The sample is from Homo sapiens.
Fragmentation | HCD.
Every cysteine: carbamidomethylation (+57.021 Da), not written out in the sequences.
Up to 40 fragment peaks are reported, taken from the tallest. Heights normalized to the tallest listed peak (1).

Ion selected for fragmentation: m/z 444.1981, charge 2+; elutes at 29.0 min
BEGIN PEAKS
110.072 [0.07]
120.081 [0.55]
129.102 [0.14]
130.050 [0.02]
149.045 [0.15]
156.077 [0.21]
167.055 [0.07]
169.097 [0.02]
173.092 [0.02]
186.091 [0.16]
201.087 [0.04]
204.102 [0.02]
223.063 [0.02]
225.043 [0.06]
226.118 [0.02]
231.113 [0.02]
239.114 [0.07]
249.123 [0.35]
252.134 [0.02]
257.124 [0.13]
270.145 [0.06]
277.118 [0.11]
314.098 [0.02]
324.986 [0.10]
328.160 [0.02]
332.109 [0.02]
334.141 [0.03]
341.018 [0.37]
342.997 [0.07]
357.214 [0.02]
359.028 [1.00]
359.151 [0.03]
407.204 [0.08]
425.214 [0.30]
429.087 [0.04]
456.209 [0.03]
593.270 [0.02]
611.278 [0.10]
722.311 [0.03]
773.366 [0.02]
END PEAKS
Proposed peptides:
  FEGEPATH - 99%
Modifications: none
Elemental formula: C39H54N10O14
Bond coverage: 6 of 7
Protein: Septin-6 (SEPTIN6, Q14141)
Position in protein: 67-74
Order not shown by the fragments: F1-E2
What each peak is:
* 110.072 = immonium H
* 120.081 = immonium F
* 156.077 = y1
* 169.097 = int(PA)
* 173.092 = int(AT)
* 239.114 = y2-H2O
* 249.123 = a2
* 252.134 = int(PAT-H2O)
* 257.124 = y2
* 270.145 = int(PAT)
* 277.118 = b2
* 328.160 = y3
* 334.141 = b3
* 407.204 = y4-H2O
* 425.214 = y4
* 593.270 = y6-H2O
* 611.278 = y6
* 722.311 = y7-H2O